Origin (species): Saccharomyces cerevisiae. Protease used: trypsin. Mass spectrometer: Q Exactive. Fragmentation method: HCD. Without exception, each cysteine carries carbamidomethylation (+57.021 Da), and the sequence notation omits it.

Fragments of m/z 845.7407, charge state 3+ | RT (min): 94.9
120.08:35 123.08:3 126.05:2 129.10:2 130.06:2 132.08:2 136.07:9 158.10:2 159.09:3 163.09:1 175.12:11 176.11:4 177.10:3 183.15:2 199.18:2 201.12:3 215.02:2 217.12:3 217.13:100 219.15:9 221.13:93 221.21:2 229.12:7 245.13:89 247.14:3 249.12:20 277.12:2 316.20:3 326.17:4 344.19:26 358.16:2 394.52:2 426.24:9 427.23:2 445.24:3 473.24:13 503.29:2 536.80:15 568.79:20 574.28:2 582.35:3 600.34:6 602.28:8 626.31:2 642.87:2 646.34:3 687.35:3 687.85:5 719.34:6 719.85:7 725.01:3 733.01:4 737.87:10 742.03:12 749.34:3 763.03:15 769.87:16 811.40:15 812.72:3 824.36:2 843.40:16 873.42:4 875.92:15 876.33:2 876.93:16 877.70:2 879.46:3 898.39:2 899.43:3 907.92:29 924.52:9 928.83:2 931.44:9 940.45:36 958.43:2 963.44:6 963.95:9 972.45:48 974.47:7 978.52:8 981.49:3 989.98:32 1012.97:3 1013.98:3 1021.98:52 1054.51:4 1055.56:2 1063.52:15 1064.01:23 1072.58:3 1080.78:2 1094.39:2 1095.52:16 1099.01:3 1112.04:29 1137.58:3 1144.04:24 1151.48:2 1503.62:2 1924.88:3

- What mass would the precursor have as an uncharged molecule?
  2534.200 Da. Working: subtract the proton mass 1.00728 from the m/z, then multiply by 3.

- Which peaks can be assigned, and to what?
  * 175.12 = y(1) +R
* 646.34 = y(5)
* 568.79 = y(9)(2+)
* 626.31 = y(10)(2+) +D
* 719.34 = y(11)(2+) +W
* 769.87 = y(12)(2+) +T
* 843.40 = y(13)(2+) +F
* 907.92 = y(14)(2+) +E
* 972.45 = y(15)(2+) +E
* 1021.98 = y(16)(2+) +V
* 1095.52 = y(17)(2+) +F
* 1144.04 = y(18)(2+) +P
* 763.03 = y(18)(3+)
* 249.12 = b(2) +TF
* 426.24 = y(4)-CH4SO
* 582.35 = y(5)-CH4SO
* 1072.58 = y(9)-CH4SO
* 536.80 = y(9)-CH4SO(2+)
* 687.35 = y(11)-CH4SO(2+)
* 737.87 = y(12)-CH4SO(2+)
* 811.40 = y(13)-CH4SO(2+)
* 875.92 = y(14)-CH4SO(2+)
* 940.45 = y(15)-CH4SO(2+)
* 963.44 = y(15)-H2O(2+)
* 989.98 = y(16)-CH4SO(2+)
* 1012.97 = y(16)-H2O(2+)
* 1063.52 = y(17)-CH4SO(2+)
* 1112.04 = y(18)-CH4SO(2+)
* 1099.01 = b(18)-NH3(2+)
* 221.13 = a(2)
* 344.19 = PFV internal
* 358.16 = VEE internal
* 473.24 = PFVE internal
* 602.28 = PFVEE internal
* 749.34 = PFVEEF internal
* 120.08 = Imm-F
* 159.09 = Imm-W
* 719.85 = y(11)(2+) iso1
* 963.95 = y(15)-H2O(2+) iso1
* 1064.01 = y(17)-CH4SO(2+) iso1

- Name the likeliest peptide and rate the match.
  TFPFVEEFTWDTLFERPAM(+15.99)R
Probability correct: 99%
Could also be: -